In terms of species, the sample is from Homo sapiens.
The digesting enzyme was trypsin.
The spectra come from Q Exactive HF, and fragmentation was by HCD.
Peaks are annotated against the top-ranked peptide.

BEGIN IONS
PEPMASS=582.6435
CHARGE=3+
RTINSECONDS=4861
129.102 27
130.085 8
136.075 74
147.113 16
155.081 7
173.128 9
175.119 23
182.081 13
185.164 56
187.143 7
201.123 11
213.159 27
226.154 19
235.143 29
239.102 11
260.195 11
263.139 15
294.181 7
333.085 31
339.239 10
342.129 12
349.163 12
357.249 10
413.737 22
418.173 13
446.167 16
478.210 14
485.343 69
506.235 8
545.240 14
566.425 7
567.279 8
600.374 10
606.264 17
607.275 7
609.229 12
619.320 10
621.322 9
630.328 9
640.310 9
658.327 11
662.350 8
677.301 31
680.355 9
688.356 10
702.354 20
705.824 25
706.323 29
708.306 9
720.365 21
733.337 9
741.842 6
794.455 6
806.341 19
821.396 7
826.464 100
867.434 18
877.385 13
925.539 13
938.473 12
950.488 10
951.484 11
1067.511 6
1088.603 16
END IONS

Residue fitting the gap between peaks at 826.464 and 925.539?
Measured gap 99.075 versus residue mass 99.068: a match to valine (V).

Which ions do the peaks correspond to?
[(147.11, "y1 +K"), (260.20, "y2 +L"), (485.34, "y4 +PK"), (600.37, "y5 +D"), (826.46, "y7 +PE"), (413.74, "y7^2+"), (925.54, "y8 +V"), (1088.60, "y9 +Y"), (213.16, "b2 +VL"), (545.24, "b6"), (658.33, "b7 +I"), (821.40, "b8 +Y"), (129.10, "y1-18"), (130.09, "y1-17"), (640.31, "b7-18"), (185.16, "a2"), (630.33, "a7"), (226.15, "int PK"), (235.14, "int YV-28"), (263.14, "int YV"), (333.09, "int CGGD"), (339.24, "int PKL"), (342.13, "int PED"), (567.28, "int PEDPK"), (136.08, "Imm-Y")]

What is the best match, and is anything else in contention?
{"VLCGGDIYVPEDPKLK": 0.99}
Apparently also in the isolation window: DRYALTFAEAQEACR/3 at m/z 581.94, with y1 175.12, y3 349.16, y4 478.21, b4 506.24, y5 606.26, b5 619.32, y6 677.30, b6 720.37, b7 867.43, y8 877.39, b8 938.47, b9 1067.51